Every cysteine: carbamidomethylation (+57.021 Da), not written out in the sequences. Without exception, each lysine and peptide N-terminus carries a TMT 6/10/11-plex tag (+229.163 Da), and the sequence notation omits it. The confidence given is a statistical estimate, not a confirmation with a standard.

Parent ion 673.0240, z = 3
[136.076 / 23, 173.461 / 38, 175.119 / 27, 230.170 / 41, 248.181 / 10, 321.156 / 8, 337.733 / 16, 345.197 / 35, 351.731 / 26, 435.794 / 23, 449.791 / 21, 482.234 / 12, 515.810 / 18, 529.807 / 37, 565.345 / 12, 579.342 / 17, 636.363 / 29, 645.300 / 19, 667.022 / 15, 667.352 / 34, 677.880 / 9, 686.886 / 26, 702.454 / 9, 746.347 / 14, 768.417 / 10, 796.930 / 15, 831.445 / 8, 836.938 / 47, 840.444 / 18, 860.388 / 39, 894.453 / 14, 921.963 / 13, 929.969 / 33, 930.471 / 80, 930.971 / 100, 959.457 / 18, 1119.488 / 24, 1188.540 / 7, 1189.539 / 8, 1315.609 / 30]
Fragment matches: imm Y at 136.076, y_1 at 175.119, tag ion at 230.170, y_2-NH3 at 321.156, b_1 at 345.197, b_2 2+ at 351.731, b_4 2+ at 449.791, y_4 at 482.234, b_5 2+ at 529.807, b_6 2+ at 579.342, b_7 2+ at 636.363, y_5 at 645.300, parent-H2O 3+ at 667.022, parent-NH3 3+ at 667.352, b_8-H2O 2+ at 677.880, b_8 2+ at 686.886, b_2 at 702.454, y_6 at 746.347, b_9 2+ at 768.417, b_10 2+ at 796.930, b_11-H2O 2+ at 831.445, y_12 2+ at 836.938, b_11 2+ at 840.444, y_7 at 860.388, y_8 at 959.457, y_9 at 1119.488, y_11 at 1315.609
Best hit: DKPVCVNTYGSYR
Confidence: near certain
Formula: C83[13C]8H143N21[15N]2O26S
Precursor mass error: -0.1 ppm
Share of listed intensity explained: 62%
Bond coverage: 11 of 12

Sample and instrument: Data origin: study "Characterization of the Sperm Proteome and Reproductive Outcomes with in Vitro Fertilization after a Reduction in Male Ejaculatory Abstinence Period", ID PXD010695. Origin (species): Homo sapiens. Experimental condition: material: sperm from semen; clinical group: normal. The enzyme used for digestion was trypsin. Which instrument and fragmentation? Orbitrap Fusion and HCD.